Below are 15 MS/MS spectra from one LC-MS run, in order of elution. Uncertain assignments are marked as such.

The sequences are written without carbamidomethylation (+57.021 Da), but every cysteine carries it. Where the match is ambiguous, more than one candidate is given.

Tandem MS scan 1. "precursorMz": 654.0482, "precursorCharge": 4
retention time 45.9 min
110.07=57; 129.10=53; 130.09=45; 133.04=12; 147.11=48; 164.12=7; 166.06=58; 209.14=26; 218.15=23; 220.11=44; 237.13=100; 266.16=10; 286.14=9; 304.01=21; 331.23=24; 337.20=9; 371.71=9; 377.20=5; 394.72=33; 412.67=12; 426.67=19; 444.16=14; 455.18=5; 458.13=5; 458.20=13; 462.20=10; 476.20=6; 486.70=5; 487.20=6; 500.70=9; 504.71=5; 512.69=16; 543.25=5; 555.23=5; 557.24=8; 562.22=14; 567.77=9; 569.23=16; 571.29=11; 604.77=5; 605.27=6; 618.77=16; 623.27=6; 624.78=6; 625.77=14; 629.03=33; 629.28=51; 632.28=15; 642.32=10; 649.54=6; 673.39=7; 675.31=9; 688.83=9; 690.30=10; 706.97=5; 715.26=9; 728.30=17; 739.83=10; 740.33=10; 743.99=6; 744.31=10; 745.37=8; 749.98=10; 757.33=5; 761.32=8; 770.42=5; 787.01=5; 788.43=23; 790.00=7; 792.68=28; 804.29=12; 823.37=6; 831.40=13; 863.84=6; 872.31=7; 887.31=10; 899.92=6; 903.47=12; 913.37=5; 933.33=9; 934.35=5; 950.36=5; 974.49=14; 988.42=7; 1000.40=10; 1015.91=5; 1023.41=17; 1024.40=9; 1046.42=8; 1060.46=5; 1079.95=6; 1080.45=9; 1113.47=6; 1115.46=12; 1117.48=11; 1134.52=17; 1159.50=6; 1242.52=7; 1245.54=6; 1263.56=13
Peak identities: -
Proposed sequence: no confident match

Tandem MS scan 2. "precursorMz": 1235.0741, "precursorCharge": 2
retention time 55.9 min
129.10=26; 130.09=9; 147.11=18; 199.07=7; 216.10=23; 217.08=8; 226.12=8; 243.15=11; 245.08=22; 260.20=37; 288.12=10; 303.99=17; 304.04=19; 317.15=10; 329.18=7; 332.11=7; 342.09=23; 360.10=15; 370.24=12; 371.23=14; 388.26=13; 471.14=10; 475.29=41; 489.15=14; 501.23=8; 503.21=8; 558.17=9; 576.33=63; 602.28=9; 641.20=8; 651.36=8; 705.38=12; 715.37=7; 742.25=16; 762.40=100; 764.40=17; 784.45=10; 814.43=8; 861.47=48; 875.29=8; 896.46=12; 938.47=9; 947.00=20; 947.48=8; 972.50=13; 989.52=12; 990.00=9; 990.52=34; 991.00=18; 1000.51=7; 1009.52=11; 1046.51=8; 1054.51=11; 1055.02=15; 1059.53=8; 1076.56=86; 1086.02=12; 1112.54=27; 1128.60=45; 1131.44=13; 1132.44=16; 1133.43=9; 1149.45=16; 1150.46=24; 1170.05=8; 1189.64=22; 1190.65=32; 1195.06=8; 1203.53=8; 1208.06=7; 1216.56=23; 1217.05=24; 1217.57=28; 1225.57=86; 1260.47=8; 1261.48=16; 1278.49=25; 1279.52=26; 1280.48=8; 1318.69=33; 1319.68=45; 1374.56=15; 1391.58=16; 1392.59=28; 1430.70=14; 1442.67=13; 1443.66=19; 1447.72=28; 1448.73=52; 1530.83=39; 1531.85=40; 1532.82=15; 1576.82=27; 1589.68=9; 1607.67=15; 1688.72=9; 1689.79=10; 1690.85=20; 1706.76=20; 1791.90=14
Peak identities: -
Proposed sequence: not identified

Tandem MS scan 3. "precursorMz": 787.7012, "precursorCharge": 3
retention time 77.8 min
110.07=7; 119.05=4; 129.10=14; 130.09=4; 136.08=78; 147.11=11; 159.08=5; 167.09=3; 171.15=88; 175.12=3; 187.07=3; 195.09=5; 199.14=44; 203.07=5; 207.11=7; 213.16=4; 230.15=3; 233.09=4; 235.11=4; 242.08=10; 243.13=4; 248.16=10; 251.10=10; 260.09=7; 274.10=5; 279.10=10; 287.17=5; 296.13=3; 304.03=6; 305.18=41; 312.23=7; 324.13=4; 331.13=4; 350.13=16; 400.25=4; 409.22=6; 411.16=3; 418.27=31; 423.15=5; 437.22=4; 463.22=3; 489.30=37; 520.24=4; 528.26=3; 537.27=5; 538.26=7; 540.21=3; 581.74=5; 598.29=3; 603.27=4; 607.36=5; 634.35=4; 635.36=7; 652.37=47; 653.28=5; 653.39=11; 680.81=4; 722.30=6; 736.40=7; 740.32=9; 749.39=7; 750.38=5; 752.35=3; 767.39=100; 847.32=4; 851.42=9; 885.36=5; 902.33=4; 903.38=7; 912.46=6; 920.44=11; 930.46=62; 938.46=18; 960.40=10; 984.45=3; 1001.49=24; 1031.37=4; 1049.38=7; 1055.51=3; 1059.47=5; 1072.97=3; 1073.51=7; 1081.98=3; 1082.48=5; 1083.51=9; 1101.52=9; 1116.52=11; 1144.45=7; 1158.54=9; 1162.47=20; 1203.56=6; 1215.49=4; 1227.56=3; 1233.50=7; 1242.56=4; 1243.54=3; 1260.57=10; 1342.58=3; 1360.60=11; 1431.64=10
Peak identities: -
Proposed sequence: none found

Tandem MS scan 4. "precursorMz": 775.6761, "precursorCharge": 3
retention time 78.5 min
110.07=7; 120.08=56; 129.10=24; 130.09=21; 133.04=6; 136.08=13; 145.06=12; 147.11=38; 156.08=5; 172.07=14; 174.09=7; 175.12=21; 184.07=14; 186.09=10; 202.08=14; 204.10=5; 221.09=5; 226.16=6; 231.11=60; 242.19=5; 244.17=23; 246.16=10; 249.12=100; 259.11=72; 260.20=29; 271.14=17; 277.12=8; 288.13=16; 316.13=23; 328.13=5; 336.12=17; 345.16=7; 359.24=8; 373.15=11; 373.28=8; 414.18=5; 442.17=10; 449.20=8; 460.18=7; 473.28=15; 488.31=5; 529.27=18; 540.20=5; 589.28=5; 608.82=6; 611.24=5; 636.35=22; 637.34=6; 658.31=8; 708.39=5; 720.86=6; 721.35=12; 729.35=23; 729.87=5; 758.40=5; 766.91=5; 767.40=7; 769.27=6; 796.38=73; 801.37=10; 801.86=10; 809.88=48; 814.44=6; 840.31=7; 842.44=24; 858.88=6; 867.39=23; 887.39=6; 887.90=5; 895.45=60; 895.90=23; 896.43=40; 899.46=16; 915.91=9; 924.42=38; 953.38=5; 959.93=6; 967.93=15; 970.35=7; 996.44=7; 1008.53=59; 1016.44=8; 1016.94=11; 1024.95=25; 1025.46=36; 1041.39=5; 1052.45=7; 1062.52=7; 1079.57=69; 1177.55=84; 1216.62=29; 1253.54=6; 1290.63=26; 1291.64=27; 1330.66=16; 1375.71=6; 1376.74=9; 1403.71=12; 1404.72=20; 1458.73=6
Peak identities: -
Proposed sequence: unidentified

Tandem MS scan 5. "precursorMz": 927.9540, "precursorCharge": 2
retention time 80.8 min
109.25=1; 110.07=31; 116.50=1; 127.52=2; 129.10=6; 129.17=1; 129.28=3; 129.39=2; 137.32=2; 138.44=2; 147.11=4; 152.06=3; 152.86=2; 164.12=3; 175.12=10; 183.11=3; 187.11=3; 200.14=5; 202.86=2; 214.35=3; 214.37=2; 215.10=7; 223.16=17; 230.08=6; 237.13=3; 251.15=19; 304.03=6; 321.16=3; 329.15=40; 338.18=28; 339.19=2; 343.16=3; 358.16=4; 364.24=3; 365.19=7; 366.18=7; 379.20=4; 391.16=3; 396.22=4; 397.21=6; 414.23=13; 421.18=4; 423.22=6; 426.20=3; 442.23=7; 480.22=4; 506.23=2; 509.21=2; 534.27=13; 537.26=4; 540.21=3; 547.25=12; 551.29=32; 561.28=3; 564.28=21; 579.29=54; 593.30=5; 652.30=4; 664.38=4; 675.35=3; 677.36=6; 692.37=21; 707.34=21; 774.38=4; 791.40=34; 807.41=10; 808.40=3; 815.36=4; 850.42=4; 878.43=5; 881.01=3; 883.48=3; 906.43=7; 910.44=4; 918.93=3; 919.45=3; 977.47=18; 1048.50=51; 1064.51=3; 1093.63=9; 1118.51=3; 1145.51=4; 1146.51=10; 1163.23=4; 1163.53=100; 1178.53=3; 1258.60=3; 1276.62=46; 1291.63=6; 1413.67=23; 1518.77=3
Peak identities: -
Proposed sequence: not identified

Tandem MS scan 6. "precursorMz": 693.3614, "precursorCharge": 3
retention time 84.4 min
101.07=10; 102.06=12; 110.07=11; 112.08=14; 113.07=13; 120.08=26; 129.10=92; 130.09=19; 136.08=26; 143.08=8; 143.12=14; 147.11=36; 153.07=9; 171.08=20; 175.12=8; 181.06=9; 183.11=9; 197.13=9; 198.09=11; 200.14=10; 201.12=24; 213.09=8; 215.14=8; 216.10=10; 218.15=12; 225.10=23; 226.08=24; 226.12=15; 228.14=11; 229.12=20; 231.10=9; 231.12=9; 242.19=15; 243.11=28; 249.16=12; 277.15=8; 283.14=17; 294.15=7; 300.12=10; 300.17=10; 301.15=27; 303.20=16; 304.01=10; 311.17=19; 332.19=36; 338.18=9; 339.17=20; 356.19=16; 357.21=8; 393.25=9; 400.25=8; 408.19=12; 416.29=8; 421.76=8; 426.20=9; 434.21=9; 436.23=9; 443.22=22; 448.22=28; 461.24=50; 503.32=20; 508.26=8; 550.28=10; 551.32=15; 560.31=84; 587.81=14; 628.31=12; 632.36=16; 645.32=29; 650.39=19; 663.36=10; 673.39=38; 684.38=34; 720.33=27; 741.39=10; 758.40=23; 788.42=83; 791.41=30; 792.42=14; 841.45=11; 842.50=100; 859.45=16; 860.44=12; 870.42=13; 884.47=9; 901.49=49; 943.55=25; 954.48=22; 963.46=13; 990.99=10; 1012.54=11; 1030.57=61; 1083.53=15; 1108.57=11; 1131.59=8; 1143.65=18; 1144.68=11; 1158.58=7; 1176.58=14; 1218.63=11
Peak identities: -
Proposed sequence: unassigned

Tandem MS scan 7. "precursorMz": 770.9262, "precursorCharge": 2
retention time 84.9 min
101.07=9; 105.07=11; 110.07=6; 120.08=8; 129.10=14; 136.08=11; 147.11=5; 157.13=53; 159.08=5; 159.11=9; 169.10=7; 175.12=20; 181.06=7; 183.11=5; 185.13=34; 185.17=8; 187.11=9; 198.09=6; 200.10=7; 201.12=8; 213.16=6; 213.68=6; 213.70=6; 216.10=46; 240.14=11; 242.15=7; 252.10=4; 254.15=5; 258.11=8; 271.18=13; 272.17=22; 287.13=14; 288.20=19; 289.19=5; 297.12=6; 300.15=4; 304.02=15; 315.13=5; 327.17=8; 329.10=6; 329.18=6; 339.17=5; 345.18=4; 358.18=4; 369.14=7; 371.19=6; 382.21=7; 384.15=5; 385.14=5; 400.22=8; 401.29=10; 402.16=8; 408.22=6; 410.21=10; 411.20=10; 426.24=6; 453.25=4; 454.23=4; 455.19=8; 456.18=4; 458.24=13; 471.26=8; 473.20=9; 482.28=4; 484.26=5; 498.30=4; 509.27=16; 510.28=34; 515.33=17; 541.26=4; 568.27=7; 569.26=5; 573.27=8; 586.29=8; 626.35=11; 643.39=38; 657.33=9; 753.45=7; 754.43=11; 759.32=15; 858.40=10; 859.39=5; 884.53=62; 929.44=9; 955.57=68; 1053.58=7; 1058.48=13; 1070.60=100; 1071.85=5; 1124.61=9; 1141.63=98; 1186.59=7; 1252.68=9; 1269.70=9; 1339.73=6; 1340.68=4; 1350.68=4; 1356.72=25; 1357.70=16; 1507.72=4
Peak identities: -
Proposed sequence: not identified

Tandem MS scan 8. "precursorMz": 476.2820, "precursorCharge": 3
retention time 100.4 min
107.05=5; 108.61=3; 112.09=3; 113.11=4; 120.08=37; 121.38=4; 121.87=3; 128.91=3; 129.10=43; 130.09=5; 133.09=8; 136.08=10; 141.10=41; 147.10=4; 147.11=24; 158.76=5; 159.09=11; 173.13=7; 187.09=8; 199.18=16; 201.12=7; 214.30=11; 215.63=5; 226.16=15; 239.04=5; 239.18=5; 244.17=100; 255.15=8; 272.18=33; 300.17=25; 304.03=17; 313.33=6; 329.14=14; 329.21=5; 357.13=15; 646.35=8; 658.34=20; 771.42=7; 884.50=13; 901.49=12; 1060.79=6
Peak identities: 147.11 (y1 +K), 244.17 (y2 +P), 901.49 (y8), 300.17 (b2 +IW), 129.10 (y1-H2O), 130.09 (y1-NH3), 226.16 (y2-H2O), 272.18 (a2), 159.09 (imm(W))
Proposed sequence: IWLIKDSVLDPK
Confidence in the match: likely
Next best: none in contention

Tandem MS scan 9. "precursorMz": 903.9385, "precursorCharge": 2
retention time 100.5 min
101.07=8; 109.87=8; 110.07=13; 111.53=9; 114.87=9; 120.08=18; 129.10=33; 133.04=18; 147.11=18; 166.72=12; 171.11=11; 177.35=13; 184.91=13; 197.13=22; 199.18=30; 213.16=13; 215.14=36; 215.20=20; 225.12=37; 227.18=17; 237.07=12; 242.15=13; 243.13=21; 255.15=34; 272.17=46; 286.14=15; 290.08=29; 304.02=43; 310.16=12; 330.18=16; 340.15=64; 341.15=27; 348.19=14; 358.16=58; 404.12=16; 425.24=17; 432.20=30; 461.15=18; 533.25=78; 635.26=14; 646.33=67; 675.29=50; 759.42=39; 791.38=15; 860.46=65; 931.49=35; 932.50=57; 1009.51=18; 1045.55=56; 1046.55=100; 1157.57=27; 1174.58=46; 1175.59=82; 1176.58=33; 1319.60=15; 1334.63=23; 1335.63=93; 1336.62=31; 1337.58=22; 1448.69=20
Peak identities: -
Proposed sequence: unknown
Seems to contain ions of: ELDLCENATLITCPR/2 at m/z 902.93, with 243.13 (b2), 272.17 (y2), 358.16 (b3), 432.20 (y3), 533.25 (y4), 646.33 (y5), 759.42 (y6), 860.46 (y7), 1045.55 (y9), 1174.58 (y10), 1334.63 (y11)

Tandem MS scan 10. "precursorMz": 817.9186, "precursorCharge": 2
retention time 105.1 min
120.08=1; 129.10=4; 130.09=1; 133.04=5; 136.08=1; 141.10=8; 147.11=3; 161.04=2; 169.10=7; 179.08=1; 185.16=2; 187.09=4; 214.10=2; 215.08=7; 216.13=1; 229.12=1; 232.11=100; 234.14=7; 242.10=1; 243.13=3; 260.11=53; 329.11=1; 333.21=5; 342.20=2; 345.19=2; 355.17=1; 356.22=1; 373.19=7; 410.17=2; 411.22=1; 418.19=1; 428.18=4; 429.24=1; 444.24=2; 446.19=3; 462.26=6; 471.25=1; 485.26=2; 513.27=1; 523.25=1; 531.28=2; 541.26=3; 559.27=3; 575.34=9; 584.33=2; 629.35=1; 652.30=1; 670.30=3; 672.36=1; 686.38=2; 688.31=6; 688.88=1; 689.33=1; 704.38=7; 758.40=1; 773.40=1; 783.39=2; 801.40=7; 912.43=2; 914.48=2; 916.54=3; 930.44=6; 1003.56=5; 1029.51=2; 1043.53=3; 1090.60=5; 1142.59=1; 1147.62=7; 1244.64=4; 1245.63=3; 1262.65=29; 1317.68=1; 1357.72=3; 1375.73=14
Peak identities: -
Proposed sequence: no reliable match

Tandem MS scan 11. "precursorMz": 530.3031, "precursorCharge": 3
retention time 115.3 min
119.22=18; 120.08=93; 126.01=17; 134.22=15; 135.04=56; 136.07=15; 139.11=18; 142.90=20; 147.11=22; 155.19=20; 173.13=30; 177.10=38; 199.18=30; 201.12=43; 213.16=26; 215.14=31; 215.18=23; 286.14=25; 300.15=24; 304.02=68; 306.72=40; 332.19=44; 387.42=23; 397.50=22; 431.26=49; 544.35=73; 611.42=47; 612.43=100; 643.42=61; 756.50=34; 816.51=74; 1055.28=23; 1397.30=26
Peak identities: 147.11 (y1 +K), 332.19 (y3 +GQ), 431.26 (y4 +V), 544.35 (y5 +L), 643.42 (y6 +V), 756.50 (y7 +I), 199.18 (a2), 300.15 (internal-ADI), 120.08 (imm(F))
Proposed sequence: ILSEGFADIVLVGQK
Confidence in the match: probable
Next best: none in contention
Calculated monoisotopic mass: 1587.8872 Da
Error: +0.2 ppm
Intensity explained: 34%
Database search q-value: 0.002
Organism: Helicobacter cinaedi

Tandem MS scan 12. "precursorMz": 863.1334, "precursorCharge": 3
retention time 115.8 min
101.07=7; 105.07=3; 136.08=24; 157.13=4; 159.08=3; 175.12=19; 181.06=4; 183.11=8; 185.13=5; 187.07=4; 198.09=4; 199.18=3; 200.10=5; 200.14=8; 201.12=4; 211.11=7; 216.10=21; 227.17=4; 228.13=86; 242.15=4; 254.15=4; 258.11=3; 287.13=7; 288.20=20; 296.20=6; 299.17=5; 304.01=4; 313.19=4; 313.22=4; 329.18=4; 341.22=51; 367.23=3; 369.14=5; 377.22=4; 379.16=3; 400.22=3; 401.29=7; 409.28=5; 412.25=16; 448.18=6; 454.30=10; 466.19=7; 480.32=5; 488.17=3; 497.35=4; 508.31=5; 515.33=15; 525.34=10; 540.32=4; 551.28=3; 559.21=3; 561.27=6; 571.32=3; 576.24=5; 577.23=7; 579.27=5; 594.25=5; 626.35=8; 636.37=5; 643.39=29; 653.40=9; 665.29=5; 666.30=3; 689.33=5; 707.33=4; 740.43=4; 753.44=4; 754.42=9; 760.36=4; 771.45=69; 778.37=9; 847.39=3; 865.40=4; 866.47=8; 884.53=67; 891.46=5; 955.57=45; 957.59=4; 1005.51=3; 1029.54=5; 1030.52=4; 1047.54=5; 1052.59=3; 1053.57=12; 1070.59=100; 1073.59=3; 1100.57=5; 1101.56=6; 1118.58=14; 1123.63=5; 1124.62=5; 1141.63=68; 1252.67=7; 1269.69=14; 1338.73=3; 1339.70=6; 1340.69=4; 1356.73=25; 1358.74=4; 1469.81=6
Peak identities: -
Proposed sequence: no reliable match

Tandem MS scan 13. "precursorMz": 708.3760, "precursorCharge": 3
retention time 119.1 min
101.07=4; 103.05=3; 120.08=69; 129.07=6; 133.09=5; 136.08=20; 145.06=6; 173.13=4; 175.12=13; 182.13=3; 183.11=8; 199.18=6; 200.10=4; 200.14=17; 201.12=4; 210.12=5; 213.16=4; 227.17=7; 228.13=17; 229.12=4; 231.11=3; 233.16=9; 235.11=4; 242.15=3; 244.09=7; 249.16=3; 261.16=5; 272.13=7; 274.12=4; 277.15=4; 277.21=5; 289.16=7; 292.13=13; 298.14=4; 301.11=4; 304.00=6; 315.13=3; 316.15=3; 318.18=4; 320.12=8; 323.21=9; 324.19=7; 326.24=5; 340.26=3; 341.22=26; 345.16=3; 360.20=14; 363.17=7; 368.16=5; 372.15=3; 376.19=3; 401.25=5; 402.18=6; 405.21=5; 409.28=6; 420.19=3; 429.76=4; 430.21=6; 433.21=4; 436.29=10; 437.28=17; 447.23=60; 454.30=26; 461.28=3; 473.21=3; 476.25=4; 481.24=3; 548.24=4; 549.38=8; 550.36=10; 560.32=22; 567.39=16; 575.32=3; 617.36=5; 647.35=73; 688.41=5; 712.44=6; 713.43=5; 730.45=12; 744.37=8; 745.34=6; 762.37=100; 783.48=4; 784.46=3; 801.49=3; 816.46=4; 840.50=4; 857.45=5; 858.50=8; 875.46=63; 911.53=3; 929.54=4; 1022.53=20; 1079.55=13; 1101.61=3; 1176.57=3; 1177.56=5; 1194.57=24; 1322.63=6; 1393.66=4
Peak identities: -
Proposed sequence: unknown

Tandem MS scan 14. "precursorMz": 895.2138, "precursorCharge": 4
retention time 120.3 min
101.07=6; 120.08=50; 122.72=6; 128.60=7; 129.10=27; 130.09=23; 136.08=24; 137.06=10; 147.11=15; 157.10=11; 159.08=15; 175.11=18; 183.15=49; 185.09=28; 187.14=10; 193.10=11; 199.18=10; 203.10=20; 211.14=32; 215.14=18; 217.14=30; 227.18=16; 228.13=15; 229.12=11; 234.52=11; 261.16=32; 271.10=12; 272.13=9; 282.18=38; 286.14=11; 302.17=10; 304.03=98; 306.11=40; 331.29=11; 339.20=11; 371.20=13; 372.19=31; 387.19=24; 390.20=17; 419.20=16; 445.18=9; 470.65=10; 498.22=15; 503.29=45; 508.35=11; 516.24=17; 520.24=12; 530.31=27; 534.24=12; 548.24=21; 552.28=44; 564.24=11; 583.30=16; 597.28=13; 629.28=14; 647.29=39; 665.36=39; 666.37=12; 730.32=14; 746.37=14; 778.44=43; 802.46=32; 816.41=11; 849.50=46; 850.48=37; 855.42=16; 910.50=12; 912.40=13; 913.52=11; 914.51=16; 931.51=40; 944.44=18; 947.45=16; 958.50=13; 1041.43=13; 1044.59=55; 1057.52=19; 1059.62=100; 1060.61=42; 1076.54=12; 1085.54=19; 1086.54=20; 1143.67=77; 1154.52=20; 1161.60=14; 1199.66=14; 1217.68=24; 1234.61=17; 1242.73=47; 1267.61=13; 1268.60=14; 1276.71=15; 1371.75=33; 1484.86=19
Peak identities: -
Proposed sequence: unknown

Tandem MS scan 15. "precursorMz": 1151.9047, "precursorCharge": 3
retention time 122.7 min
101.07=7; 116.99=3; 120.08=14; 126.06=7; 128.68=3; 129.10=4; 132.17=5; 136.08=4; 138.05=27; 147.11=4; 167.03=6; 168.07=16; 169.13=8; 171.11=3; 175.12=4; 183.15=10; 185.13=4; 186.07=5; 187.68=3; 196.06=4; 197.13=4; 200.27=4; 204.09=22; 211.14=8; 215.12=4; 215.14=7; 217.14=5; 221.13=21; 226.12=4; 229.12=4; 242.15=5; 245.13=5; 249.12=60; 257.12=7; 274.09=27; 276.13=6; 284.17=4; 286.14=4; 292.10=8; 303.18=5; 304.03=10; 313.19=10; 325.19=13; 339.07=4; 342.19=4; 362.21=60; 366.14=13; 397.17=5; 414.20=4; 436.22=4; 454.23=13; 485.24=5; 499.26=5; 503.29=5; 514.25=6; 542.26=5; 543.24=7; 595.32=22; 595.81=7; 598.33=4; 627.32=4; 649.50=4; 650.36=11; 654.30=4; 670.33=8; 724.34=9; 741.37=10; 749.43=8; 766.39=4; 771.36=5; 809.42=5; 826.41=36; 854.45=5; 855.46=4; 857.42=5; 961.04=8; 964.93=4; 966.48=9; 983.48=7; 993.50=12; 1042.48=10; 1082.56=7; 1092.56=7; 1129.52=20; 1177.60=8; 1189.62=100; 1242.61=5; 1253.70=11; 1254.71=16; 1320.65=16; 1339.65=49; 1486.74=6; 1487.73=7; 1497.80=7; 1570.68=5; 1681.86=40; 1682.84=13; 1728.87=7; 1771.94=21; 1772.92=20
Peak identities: -
Proposed sequence: not identified

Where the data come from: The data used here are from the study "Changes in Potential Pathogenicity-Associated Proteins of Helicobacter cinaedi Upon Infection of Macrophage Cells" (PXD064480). In terms of species, the sample is from Helicobacter cinaedi CCUG 18818 = ATCC BAA-847. The sample: strain: ATCC BAA-847. Proteolytic enzyme: trypsin. Which instrument? Q Exactive HF.